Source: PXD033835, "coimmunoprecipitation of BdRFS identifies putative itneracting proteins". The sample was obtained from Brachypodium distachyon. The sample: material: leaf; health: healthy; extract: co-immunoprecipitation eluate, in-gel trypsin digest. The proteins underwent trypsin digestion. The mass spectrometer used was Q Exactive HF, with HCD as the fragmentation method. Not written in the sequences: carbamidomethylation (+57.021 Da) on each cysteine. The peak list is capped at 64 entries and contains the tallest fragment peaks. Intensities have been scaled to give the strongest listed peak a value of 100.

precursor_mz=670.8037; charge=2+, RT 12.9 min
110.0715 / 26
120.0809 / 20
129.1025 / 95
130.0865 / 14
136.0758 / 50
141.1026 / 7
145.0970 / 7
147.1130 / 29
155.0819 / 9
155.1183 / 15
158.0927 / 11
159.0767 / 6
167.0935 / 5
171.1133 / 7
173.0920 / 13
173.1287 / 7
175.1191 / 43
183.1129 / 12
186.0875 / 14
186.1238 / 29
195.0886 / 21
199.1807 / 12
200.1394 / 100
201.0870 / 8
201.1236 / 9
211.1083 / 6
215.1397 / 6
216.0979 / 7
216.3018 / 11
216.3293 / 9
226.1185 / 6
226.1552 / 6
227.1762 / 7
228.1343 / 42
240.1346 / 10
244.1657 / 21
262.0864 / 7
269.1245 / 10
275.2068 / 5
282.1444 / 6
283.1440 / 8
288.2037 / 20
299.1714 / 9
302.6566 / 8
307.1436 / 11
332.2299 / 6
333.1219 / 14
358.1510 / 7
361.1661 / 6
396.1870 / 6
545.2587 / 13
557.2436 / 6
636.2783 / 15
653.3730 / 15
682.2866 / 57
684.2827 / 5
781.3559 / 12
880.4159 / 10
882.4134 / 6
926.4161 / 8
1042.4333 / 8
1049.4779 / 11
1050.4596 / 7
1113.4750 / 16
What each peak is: y1 147.1130, y2 307.1436, y5 682.2866, y6 781.3559, y8 1042.4333, y9 1113.4750, y9^2+ 557.2436, b2 228.1343, b3 299.1714, y1-H2O 129.1025, y1-NH3 130.0865, y9-CH4SO 1049.4779, b2-NH3 211.1083, b3-NH3 282.1444, b4-NH3 396.1870, a2 200.1394, int(ANM[Oxidation]) 333.1219, Y immonium 136.0758
Peptide candidates:
  NIANM[Oxidation]VPS[Formyl]YCK | strong, 85%
  other | very weak, 15%
Monoisotopic mass: 1339.5901 Da; Protein: Carbonic anhydrase (LOC100834303, A0A0Q3GCH7); Position in protein: 140-150; Precursor neutral mass: 1339.593 Da